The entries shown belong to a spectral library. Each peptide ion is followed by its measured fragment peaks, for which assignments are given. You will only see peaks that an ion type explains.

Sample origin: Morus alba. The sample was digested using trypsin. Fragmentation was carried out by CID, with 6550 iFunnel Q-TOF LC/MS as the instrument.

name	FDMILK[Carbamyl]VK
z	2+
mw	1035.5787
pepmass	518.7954
Ion m/z|Abund (%)|label
72.0790|20.4|immonium V
86.0955|20.4|immonium L/I
104.0521|25.3|immonium M
120.0796|100.0|immonium F
129.1015|13.1|y1-H2O
130.0860|8.4|y1-NH3
147.1109|15.2|y1
235.1052|37.8|a2
246.1790|16.9|y2
263.1010|80.5|b2
387.7434|10.6|y6^2
394.1419|30.2|b3
417.2776|17.5|y3
479.2258|14.6|a4
489.2128|7.3|b4-H2O
507.2217|9.7|b4
530.3613|56.8|y4
620.3097|10.7|b5
643.4427|29.5|y5
774.4875|20.7|y6
889.5111|14.6|y7
//
Confidence in the match: highly likely, 90%

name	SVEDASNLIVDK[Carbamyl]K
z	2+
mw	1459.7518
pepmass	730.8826
Ion m/z|Abund (%)|label
72.0782|62.3|immonium V
147.1128|61.5|y1
159.1101|75.0|a2
169.0940|36.2|b2-H2O
187.1087|57.2|b2
199.1784|100.0|internal LI-CO
227.1774|48.1|internal LI
318.2127|64.6|y2
433.2370|93.5|y3
502.2111|35.3|b5
532.3177|47.2|y4
628.8354|20.2|y11-H2O^2
629.3143|32.4|y11-NH3^2
637.8204|57.8|y11^2
645.4005|55.2|y5
685.2654|19.2|b7-H2O
687.3536|49.1|y12^2
722.3633|30.1|p-NH3^2
798.3679|17.7|b8-H2O
816.3760|20.7|b8
1011.5054|20.5|b10-NH3
1145.6248|22.9|y10
//
Confidence in the match: highly likely, 85%
Other contenders: SVEDASNLIVDKK[Carbamyl] (less likely, 5%)